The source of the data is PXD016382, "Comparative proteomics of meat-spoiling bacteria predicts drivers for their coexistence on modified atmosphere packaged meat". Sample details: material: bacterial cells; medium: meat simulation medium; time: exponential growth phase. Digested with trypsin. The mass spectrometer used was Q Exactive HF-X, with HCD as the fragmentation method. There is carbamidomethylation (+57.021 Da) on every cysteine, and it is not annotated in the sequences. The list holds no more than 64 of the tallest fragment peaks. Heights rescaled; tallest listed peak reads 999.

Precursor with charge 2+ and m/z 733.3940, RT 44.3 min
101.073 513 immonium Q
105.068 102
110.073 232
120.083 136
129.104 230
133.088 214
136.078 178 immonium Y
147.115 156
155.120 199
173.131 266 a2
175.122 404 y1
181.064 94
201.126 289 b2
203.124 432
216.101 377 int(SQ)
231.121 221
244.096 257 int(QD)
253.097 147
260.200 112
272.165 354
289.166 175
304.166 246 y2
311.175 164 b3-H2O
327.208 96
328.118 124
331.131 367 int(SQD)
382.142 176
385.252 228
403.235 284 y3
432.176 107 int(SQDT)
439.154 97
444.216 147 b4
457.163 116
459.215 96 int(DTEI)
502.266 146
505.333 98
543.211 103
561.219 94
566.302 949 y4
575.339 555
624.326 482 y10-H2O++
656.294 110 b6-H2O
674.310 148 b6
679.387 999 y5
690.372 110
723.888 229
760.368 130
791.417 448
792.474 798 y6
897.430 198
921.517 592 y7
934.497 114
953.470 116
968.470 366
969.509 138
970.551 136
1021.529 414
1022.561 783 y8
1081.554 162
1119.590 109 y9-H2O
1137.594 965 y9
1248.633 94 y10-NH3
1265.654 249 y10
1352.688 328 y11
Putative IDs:
1. ISQDTEIIYVER - 0.99
Modifications: none; Chemical formula: C64H104N16O23; Calculated monoisotopic mass: 1464.7460 Da; Matched intensity: 59%; Protein's organism: Carnobacterium divergens
Likely interfering peptide: SALLIAHQDDINR/2 at m/z 733.40, with 272.165 b3; 289.166 y2; 385.252 b4; 760.368 y6; 897.430 y7; 968.470 y8; 1081.554 y9